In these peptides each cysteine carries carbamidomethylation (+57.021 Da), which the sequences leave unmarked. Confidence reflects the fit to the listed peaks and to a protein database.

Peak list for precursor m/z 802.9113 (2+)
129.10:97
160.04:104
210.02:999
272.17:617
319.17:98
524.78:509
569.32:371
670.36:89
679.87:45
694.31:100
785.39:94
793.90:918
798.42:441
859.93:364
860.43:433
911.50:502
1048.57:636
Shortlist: {"EQDLAHLQTHIGSR": 0.90}
Modified residues: none; Formula: C67H109N23O23; Calculated monoisotopic mass: 1603.8067 Da; Cleavages seen: 6 of 13; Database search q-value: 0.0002; Protein match: aminomethyltransferase (gcvT-I, Q88P67); Residues: 122-135; Order taken from the database: E1-A5, H10-I11, G12-R14
Fragment matches:
129.10:97 "?"
160.04:104 "?"
210.02:999 "?"
272.17:617 "?"
319.17:98 "y3"
524.78:509 "y9++"
569.32:371 "y5"
670.36:89 "y6"
679.87:45 "?"
694.31:100 "b6"
785.39:94 "?"
793.90:918 "precursor-H2O++"
798.42:441 "y7"
859.93:364 "?"
860.43:433 "?"
911.50:502 "y8"
1048.57:636 "y9"

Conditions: Sample species: Pseudomonas putida KT2440. Sample conditions: strain: PaW85 (KT2440 isogenic); material: whole cells; genotype: rluA deletion; medium: M9 glucose + casamino acids; time: mid-log phase. The proteins underwent trypsin digestion. Analysis was carried out on LTQ Orbitrap XL.